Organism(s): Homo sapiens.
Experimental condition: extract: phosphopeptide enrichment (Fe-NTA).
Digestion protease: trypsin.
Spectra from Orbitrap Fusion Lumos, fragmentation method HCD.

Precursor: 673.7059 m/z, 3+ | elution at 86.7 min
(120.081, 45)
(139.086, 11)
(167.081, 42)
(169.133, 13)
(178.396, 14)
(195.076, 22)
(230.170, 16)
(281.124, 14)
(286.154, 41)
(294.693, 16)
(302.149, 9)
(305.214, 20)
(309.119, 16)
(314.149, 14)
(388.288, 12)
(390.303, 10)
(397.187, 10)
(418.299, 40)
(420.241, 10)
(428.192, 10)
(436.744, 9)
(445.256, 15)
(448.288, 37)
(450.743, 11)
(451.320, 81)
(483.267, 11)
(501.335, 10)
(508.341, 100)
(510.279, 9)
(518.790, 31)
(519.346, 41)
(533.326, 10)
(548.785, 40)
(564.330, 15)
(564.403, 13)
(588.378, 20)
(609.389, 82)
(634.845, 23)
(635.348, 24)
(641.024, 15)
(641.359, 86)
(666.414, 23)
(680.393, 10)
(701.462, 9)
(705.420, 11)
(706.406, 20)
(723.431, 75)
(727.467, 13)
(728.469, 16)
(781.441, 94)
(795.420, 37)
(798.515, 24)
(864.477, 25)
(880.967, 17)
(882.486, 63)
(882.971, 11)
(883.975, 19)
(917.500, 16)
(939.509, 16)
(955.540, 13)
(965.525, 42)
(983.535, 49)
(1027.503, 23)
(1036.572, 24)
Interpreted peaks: y1 +K(tmtpro) at 451.320 | y2 +G at 508.341 | y3 +T at 609.389 | y4 +N at 723.431 | y6++ +S(-h2o)P at 445.256 | y7 +F at 1036.572 | y7++ at 518.790 | b1 +(tmtpro)-L at 418.299 | b2 +T at 519.346 | b3 +F at 666.414 | b4 +D at 781.441 | b5 +T at 882.486 | b6 +T at 983.535 | y4-H2O at 705.420 | y4-NH3 at 706.406 | y6-NH3++ at 436.744 | y7-NH3++ at 510.279 | b2-H2O at 501.335 | b5-H2O at 864.477 | b6-H2O at 965.525 | a1 at 390.303 | a6 at 955.540 | int(S(-h2o)P-CO) at 139.086 | int(S(-h2o)P) at 167.081 | int(S(-h2o)PN) at 281.124 | int(FS(-h2o)P) at 314.149 | int(FS(-h2o)PN) at 428.192 | immonium F at 120.081 | intact tag at 305.214
Peptide candidates: {"(tmtpro)-LTFDTTFS(-h2o)PNTGK(tmtpro)": "85%", "other": "15%"}
Modified residues: a TMTpro tag on the N-terminus, dehydration on S8 and a TMTpro tag on K13
Precursor mass error: -0.6 ppm
Matched intensity: 59%
Bond coverage: 11 of 12
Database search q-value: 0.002
Protein match: Non-selective voltage-gated ion channel VDAC2 (VDAC2, P45880)
Observed mass: 2018.096 Da
Order not shown by the fragments: S8-P9